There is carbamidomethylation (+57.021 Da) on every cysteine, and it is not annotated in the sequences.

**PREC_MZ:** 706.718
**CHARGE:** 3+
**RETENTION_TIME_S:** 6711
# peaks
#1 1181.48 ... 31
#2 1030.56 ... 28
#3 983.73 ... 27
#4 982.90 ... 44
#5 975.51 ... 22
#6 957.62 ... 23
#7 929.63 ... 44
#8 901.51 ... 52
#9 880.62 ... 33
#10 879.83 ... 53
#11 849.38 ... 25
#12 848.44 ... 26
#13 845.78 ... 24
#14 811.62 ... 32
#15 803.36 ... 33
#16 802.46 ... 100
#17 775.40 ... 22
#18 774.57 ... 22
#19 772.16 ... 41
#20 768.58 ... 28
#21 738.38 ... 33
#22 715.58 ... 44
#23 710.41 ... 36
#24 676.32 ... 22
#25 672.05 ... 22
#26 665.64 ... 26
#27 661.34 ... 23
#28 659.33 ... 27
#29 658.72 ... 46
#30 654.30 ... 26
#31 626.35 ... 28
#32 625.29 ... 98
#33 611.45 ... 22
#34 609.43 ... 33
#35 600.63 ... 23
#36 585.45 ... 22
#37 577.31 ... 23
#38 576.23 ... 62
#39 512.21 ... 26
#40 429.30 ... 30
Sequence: FLVHNVK(+8.01)ELEVLLM(+15.99)CNK(+8.01)
How sure: 0.99
PTMs: a heavy SILAC label on K7, oxidation on M14 and a heavy SILAC label on K17; Molecular formula: C82[13C]12H156N20[15N]4O26S2; Theoretical neutral mass: 2117.1348 Da; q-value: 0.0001; Source protein: Large ribosomal subunit protein eL32 (RPL32, P62910); Measured neutral mass: 2117.132 Da
Ions assigned: 802.46 [y6], 576.23 [y4], 879.83 [y14(2+)], 901.51 [y7], 658.72 [b11(2+)], 715.58 [b12(2+)], 929.63 [y15(2+)], 982.90 [b16(2+)], 772.16 [b13(2+)], 710.41 [b6], 609.43 [b10(2+)], 803.36 [y6 13C], 811.62 [y13(2+)], 429.30 [y3], 1030.56 [y8], 845.78 [b14(2+)], 577.31 [y4 13C], 957.62 [b8-H2O], 975.51 [b8], 611.45 [b5]

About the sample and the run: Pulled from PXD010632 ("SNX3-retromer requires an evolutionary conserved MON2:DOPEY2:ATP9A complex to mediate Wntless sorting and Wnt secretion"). The sample originates from Homo sapiens. Conditions of this sample: strain: RPE-1; material: cell lysate; extract: GFP nanotrap immunoprecipitation; silac channels: GFP (light), GFP-SNX3 (medium), GFP-SNX12 (heavy). The protein sample was treated with trypsin for digestion. MS2 spectra: CID, acquired on LTQ Orbitrap Velos. Expect fragment mass errors of up to 0.5 m/z.